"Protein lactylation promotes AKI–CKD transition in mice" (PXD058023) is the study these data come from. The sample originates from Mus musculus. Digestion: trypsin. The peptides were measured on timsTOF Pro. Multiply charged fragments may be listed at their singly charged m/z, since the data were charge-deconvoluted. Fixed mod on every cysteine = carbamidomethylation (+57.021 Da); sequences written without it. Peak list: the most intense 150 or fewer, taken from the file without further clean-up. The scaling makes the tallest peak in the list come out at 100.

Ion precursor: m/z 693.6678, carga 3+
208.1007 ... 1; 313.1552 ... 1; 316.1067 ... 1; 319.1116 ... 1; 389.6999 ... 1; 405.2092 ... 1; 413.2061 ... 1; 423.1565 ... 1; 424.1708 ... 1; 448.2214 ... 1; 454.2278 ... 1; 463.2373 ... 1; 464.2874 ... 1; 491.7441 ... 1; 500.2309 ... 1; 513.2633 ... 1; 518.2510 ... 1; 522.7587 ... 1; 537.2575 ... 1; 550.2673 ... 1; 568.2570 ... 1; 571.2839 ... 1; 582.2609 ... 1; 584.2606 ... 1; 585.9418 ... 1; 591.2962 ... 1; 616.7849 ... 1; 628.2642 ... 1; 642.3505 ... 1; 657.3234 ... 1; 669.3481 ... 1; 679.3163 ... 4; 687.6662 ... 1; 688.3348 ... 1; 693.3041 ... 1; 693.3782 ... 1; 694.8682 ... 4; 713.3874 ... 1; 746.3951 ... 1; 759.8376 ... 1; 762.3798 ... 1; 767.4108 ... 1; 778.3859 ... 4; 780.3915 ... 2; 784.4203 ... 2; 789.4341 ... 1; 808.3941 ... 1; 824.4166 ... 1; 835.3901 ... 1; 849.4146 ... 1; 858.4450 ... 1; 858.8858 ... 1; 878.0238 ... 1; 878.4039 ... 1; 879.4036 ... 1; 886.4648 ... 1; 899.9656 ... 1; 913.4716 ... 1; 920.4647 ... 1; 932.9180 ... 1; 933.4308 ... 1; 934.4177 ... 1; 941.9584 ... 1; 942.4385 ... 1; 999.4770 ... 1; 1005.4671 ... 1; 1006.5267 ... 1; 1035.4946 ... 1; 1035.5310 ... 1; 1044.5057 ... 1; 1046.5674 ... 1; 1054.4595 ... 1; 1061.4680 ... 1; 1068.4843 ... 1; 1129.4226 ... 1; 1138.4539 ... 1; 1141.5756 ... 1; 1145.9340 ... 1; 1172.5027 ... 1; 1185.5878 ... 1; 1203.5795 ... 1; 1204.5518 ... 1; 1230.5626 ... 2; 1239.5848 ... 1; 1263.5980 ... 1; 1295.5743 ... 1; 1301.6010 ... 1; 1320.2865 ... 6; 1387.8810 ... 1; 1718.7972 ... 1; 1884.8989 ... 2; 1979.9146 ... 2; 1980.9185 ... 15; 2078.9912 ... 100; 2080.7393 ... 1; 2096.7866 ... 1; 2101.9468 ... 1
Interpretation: VPQSTK(lac)AEMDAAVESCKR (0.35)
Identified fragments: p = 2078.99, y6 = 778.39, y5 = 679.32, b11 = 1230.56, b7 = 784.42, y17 = 1979.91, y8 = 920.46, b5 = 513.26, y9 = 1035.49, p-H2O+++ = 687.67, y3 = 463.24, y7 = 849.41, b6 = 713.39, b9 = 1044.51, y9++ = 518.25, y16-NH3++ = 933.43, y6++ = 389.70, b9++ = 522.76, y11 = 1295.57, b8 = 913.47, y4 = 550.27, y16-H2O++ = 932.92, b12 = 1301.60